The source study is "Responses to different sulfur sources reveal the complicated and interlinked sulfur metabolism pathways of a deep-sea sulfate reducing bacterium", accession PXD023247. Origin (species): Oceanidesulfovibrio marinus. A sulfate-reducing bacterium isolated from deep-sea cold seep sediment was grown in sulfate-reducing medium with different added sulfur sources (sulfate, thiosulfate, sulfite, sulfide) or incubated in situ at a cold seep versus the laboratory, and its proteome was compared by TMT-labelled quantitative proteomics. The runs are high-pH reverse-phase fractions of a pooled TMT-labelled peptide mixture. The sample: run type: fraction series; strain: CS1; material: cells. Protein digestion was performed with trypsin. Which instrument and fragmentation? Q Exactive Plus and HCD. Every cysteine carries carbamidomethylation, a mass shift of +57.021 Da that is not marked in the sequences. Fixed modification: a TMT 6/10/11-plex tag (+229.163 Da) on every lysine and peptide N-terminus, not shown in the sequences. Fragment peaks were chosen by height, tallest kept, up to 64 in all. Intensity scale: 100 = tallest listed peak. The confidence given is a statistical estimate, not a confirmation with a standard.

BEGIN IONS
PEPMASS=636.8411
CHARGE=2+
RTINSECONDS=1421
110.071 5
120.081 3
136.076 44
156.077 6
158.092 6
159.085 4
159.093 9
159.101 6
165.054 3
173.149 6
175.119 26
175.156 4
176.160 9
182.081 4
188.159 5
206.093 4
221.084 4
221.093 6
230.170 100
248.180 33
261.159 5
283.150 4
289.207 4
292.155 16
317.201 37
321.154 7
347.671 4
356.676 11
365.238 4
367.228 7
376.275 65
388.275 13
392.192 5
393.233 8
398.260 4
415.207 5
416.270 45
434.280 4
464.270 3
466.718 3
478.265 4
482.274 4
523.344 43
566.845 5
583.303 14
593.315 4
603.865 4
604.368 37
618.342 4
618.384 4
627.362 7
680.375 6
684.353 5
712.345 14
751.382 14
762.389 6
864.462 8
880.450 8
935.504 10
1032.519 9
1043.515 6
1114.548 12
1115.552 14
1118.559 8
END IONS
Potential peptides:
1. YAESAIAYR (0.99)
Molecular formula: C55[13C]4H90N13[15N]O17
Explained intensity: 32%
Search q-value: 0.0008
Measured neutral mass: 1271.668 Da
Order taken from the database: S4-A5
Ion assignments: {"y1+ +R": 175.119, "y6+": 680.375, "y8+ +AE": 880.450, "b1+ +Y": 393.233, "b2+ +A": 464.270, "b3+ +E": 593.315, "b5+ +SA": 751.382, "b6+ +I": 864.462, "b7+ +A": 935.504, "y1-NH3+": 158.092, "y2-NH3+": 321.154, "y3-NH3+": 392.192, "a1+": 365.238, "imm Y": 136.076, "cleaved tag": 230.170}